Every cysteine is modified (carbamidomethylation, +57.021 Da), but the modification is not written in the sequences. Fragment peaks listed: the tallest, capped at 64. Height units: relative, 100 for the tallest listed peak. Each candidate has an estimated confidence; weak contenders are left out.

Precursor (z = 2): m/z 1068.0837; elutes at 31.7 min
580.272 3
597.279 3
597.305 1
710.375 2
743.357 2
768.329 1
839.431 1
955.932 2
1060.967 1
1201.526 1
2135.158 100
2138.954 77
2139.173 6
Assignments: 597.305: b6 | 710.375: b7 +I | 2135.158: prec
Top candidate: SGLTTHILDQASGKPAAGVGVR
P(correct): 60%
Close rivals: nothing close
Observed mass: 2134.153 Da

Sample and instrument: The sample derives from Caulobacter vibrioides NA1000. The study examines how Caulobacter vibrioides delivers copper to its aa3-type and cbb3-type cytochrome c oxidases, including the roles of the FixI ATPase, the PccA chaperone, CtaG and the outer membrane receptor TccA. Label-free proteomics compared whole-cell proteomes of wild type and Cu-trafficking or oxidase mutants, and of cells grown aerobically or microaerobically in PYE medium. The sample: strain: NA1000; material: whole cells. Digestion was done with trypsin. The instrument in this experiment was timsTOF Pro.